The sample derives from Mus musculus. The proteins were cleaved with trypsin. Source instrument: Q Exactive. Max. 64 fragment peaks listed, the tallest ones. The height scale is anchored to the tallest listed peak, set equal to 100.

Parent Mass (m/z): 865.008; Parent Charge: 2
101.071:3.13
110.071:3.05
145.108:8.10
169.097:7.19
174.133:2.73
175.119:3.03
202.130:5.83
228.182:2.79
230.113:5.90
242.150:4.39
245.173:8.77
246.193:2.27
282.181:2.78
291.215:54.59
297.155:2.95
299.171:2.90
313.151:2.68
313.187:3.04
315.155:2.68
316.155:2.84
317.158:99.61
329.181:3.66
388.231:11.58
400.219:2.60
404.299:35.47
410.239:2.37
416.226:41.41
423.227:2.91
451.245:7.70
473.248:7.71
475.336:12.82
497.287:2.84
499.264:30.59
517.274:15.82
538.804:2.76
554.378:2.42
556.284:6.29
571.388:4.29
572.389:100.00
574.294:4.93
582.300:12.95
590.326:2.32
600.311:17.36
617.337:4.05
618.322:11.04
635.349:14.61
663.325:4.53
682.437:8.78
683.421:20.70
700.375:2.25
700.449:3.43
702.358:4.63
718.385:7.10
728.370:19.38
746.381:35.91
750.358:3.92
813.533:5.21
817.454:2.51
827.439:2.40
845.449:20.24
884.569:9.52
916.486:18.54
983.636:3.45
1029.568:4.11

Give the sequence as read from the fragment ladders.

From precursor m/z 865.008 and charge 2+, the neutral mass comes to 1728.001 Da.

From the C-terminus, the y series, with water plus one proton (19.018) as its origin:
y1 291.215: +272.197 = K(+144.10)
y2 404.299: +113.084 = L/I
y3 475.336: +71.037 = A
y4 572.389: +97.053 = P
y5 700.449: +128.060 = Q
y6 813.533: +113.084 = L/I
y7 884.569: +71.036 = A
y8 983.636: +99.067 = V
MH+ minus the last y ion: 745.37 = an unread stretch

b fragments, read from the N-terminus, starting with one proton (1.007):
b1 202.130: +201.123 = G with the terminal +144.10
b2 317.158: +115.028 = D
b3 416.226: +99.068 = V
b4 517.274: +101.048 = T
b5 618.322: +101.048 = T
b6 746.381: +128.059 = Q
b7 845.449: +99.068 = V
b8 916.486: +71.037 = A
b9 1029.568: +113.082 = L/I

Spectrum assigned to (itraq4)-GDVTTQVALQPALK(itraq4) (calc. 1728.003 Da). The mass differences alone cannot distinguish L from I.

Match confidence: 99%
Labelled peaks:
y1 +K(itraq4) 291.215
y2 +L 404.299
y3 +A 475.336
y4 +P 572.389
y5 +Q 700.449
y6 +L 813.533
y7 +A 884.569
y8 +V 983.636
b1 +(itraq4)-G 202.130
b2 +D 317.158
b3 +V 416.226
b4 +T 517.274
b5 +T 618.322
b6 +Q 746.381
b7 +V 845.449
b8 +A 916.486
b9 +L 1029.568
y4-18 554.378
y5-17 683.421
b4-18 499.264
b5-18 600.311
b6-18 728.370
b7-18 827.439
a3 388.231
a5 590.326
a6 718.385
a7 817.454
internal PA 169.097
internal TQ 230.113
internal LQ 242.150
internal PAL 282.181
internal QPA 297.155
internal QVA 299.171
internal ALQ 313.187
internal TQV 329.181
internal TQVA 400.219
internal ALQP 410.239
immonium Q 101.071
cleaved tag 145.108